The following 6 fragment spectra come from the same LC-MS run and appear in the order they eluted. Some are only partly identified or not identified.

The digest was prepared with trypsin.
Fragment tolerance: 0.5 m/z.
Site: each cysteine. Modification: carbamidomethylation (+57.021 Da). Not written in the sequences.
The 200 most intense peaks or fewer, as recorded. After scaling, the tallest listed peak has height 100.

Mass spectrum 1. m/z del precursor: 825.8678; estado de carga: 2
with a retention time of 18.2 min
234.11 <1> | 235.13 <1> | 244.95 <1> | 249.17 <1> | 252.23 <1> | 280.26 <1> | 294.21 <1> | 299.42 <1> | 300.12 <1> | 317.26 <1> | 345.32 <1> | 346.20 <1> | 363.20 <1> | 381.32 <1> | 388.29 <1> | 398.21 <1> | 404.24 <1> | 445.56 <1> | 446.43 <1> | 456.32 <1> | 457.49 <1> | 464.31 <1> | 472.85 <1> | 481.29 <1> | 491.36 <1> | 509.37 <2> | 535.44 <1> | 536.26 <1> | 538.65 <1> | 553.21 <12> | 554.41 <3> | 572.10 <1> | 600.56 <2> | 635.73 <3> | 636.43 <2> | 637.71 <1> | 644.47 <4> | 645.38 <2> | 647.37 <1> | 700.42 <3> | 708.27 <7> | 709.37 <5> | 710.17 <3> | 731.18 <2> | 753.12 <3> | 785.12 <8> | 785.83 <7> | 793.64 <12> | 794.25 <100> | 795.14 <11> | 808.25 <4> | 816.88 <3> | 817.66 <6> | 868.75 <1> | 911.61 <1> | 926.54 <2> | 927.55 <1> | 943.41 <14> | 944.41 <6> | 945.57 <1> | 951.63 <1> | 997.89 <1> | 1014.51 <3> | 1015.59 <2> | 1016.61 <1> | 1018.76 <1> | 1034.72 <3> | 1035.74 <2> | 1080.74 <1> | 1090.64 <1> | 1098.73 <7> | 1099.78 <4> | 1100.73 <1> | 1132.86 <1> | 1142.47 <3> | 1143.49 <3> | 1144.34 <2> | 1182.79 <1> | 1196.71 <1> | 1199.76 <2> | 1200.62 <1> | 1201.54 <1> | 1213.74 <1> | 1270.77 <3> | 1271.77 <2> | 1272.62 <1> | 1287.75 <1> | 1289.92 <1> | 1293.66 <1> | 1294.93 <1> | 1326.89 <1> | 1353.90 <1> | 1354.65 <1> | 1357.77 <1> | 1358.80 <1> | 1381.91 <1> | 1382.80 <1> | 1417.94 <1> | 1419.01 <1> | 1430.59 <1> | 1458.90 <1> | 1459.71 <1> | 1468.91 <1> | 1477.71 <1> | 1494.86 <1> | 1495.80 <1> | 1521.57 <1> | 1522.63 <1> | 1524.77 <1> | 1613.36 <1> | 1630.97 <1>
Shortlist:
1. RHSGDFGADAQGAM[Oxidation]SK	99%
Calculated mass: 1649.7216 Da | Precursor mass error: -0.3 ppm | Backbone bonds with an ion: 6 of 15 | Precursor neutral mass: 1649.721 Da | Order taken from the database: R1-D5, G7-D9, G12-S15
Fragment annotation:
- 509.37: y5
- 708.27: y7
- 1098.73: y11
- 553.21: b5
- 700.42: b6
- 943.41: b9
- 1014.51: b10
- 1142.47: b11
- 753.12: b15++
- 816.88: prec-H2O++
- 944.41: b9 isotope
- 1015.59: b10 isotope
- 1099.78: y11 isotope
- 1143.49: b11 isotope

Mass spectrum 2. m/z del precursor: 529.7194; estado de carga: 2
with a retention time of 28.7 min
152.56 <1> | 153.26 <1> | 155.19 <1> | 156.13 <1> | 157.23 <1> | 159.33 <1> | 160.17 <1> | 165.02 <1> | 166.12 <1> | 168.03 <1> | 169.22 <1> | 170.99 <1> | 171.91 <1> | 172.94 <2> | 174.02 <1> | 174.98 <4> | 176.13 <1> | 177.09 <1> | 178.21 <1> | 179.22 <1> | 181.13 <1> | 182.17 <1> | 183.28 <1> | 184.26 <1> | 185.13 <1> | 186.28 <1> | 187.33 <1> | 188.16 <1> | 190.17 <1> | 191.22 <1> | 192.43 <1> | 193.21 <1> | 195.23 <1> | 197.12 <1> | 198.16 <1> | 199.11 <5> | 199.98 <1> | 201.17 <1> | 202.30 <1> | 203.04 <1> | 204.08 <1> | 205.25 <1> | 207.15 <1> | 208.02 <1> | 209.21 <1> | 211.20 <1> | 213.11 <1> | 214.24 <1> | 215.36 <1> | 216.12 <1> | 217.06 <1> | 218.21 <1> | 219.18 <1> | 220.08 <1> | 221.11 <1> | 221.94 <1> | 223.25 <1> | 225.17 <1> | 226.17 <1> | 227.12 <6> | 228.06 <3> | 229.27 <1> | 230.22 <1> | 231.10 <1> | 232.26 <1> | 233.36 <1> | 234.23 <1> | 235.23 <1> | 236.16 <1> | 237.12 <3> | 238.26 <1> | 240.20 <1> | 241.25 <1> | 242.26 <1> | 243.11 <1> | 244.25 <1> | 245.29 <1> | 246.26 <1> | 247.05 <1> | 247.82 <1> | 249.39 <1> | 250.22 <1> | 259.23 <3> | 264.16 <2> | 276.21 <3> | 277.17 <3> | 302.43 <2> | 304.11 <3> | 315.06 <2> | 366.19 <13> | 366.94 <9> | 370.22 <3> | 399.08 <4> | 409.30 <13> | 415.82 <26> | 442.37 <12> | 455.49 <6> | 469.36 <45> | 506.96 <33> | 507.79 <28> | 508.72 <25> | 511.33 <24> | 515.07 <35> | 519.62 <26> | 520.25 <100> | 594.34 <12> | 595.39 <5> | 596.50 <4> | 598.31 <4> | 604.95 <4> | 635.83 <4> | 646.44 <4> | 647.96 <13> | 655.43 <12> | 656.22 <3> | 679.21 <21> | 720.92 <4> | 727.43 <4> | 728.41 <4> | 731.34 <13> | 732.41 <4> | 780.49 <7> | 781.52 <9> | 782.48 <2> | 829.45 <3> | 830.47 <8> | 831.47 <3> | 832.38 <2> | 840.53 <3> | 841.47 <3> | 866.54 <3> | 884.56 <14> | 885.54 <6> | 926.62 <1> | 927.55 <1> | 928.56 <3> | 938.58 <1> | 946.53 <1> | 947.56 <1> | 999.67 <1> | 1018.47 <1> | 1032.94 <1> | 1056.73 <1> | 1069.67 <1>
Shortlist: unassigned
Precursor neutral mass: 1057.424 Da

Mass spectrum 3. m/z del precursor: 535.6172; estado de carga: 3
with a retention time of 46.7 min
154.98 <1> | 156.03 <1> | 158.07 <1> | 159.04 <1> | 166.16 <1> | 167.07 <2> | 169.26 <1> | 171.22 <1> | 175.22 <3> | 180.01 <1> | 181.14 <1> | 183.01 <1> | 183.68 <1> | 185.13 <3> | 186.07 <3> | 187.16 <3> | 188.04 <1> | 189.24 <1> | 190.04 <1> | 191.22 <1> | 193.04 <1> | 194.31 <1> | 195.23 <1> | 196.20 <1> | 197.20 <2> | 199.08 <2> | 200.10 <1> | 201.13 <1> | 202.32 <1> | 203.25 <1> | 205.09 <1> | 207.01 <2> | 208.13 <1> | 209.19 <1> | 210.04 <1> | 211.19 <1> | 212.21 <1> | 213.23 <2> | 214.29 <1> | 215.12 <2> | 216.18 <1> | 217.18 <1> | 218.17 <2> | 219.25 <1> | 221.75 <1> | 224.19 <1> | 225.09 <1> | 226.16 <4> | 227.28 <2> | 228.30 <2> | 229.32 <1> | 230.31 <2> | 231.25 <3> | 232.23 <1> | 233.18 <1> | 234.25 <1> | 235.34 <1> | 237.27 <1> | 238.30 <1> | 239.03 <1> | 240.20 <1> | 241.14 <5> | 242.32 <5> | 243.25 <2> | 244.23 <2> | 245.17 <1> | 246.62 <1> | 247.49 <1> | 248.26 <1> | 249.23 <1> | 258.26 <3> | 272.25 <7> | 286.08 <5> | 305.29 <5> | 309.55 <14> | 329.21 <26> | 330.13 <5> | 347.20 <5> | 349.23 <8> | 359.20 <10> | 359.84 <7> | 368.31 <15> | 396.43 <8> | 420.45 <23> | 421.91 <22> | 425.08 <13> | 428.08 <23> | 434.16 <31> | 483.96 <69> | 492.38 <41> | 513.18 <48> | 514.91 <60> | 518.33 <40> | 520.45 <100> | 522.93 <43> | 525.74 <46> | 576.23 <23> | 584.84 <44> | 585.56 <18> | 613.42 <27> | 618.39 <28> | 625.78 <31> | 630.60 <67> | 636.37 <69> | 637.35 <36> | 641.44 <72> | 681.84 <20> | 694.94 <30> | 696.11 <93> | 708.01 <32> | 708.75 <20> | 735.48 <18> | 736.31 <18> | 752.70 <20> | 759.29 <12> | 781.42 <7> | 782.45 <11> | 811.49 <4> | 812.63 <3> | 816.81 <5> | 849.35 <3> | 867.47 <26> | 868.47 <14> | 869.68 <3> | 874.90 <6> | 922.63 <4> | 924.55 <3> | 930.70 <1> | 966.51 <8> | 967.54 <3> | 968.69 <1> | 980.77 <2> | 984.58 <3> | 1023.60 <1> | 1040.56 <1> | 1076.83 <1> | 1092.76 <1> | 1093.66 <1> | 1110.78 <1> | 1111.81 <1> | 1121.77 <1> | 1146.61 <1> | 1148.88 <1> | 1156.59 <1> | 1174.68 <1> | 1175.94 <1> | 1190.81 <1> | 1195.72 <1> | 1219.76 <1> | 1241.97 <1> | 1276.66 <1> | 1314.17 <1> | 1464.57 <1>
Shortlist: not identified
Precursor neutral mass: 1603.830 Da

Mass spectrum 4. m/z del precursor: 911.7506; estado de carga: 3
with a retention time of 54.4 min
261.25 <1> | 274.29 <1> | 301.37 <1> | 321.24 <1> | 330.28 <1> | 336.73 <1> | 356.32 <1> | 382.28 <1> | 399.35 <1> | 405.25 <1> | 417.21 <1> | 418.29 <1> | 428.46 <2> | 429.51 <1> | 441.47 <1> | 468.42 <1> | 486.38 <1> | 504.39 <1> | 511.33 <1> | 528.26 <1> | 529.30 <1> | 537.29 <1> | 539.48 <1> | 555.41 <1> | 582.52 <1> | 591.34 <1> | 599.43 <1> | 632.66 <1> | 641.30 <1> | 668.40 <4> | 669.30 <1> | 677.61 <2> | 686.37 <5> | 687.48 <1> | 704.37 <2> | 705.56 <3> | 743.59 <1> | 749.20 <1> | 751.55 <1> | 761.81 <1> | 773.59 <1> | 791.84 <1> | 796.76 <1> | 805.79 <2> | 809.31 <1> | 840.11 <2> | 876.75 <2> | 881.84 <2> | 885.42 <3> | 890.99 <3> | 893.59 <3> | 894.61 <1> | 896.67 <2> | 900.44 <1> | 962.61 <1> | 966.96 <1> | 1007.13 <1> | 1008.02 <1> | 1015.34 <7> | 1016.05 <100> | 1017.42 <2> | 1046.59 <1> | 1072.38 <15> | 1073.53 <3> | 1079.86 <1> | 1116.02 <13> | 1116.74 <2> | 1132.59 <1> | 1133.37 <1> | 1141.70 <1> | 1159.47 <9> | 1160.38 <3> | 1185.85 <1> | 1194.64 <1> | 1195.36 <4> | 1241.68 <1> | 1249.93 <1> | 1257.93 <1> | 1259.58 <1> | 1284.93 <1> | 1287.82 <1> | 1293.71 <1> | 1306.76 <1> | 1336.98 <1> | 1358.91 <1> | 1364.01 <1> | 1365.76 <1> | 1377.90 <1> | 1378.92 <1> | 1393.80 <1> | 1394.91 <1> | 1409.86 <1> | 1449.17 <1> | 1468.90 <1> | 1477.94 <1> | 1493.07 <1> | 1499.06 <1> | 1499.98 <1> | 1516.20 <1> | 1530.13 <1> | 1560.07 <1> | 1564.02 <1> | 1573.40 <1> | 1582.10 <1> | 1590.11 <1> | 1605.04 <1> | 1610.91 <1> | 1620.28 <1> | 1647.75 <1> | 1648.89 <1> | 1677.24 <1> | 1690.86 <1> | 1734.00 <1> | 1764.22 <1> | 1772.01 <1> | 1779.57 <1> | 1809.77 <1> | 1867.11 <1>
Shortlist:
1. SEEASSLPNGDVAGEAEGAAEGTEKAEK	90%
Calculated mass: 2732.2261 Da | Precursor mass error: +1.4 ppm | Backbone bonds with an ion: 5 of 27 | Precursor neutral mass: 2732.230 Da | Order taken from the database: S1-A4, P8-G22, T23-K28
Fragment annotation:
- 705.56: y6
- 1072.38: y22++
- 1116.02: y23++
- 1159.47: y24++
- 704.37: b7
- 686.37: b7-H2O
- 687.48: b7-H2O isotope

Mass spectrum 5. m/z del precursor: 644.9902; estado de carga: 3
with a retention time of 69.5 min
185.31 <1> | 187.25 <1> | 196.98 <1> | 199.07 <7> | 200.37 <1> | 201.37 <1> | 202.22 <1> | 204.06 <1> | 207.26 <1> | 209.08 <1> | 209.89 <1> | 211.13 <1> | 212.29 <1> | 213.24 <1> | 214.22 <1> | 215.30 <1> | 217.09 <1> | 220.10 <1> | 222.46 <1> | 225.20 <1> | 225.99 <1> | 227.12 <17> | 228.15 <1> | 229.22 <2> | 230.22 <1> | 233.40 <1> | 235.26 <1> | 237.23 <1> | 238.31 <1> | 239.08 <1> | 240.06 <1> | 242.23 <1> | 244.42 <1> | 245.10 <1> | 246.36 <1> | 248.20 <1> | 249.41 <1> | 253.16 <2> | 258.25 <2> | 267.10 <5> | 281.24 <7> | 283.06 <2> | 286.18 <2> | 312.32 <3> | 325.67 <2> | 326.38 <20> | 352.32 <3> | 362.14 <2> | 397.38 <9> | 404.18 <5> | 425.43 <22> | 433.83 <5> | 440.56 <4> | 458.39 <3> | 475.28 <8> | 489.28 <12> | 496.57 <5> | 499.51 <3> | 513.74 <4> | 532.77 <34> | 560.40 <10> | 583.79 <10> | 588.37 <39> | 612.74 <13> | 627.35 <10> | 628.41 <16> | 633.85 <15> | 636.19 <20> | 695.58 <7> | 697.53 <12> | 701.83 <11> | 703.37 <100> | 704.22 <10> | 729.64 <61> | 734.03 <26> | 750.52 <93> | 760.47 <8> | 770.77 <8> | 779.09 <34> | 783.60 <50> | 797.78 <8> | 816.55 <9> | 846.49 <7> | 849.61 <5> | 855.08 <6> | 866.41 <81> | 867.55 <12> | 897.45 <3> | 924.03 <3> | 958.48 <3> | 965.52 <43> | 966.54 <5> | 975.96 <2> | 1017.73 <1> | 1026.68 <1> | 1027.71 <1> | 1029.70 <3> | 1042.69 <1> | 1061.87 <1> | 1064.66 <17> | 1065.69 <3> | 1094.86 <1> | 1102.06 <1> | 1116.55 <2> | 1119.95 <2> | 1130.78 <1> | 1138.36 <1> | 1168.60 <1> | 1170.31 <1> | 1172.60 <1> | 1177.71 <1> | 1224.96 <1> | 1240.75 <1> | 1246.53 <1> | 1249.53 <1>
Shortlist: not identified
Precursor neutral mass: 1931.949 Da

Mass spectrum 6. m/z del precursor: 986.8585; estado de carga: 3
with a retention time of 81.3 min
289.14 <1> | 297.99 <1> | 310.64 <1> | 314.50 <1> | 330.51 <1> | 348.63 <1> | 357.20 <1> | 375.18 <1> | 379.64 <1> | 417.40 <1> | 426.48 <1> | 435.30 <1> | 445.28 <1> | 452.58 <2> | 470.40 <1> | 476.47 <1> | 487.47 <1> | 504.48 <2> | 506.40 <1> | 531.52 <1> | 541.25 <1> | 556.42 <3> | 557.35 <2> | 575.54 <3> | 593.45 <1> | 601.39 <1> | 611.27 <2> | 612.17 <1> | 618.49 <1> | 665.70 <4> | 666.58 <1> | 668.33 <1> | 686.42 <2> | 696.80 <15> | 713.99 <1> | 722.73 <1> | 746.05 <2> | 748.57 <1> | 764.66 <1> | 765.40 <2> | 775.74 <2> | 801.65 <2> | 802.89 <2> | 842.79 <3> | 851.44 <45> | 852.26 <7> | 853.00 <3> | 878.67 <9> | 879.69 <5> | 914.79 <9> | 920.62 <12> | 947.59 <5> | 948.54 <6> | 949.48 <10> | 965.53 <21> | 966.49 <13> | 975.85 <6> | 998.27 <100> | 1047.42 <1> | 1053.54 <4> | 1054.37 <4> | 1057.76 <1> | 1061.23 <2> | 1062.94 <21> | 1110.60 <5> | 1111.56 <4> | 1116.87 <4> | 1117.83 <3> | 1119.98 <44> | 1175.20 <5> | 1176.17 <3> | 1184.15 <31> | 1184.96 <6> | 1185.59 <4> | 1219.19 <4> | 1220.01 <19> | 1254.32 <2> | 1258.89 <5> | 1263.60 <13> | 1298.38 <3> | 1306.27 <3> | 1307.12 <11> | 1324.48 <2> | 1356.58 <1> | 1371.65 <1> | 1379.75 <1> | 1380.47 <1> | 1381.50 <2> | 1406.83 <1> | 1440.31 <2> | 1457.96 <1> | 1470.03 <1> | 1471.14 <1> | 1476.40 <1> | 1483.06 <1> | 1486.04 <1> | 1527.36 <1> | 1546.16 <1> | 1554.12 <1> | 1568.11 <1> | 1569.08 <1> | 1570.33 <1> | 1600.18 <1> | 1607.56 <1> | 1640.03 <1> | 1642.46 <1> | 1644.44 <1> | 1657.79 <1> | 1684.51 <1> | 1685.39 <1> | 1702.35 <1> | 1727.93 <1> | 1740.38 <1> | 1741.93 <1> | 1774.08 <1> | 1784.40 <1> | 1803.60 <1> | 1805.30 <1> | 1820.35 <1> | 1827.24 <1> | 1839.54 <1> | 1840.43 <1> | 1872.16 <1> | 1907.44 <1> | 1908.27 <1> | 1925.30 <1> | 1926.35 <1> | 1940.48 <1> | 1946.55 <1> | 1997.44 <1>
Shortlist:
1. SLFSSAENEPPVPLVGNWRPPQPVKGR	99%
Calculated mass: 2957.5512 Da | Precursor mass error: +0.8 ppm | Backbone bonds with an ion: 11 of 26 | Precursor neutral mass: 2957.554 Da | Order taken from the database: S1-L2, A6-E9, P11-V12, G16-R19, P20-Q22, P23-R27
Fragment annotation:
- 556.42: y5
- 878.67: y8
- 696.80: y12++
- 746.05: y13++
- 802.89: y14++
- 851.44: y15++
- 949.48: y17++
- 665.70: y18+++
- 1219.19: y22++
- 1306.27: y24++
- 920.62: y25+++
- 965.53: b9
- 1258.89: b12
- 575.54: b6-H2O
- 947.59: b9-H2O
- 948.54: b9-NH3
- 879.69: y8 isotope
- 966.49: b9 isotope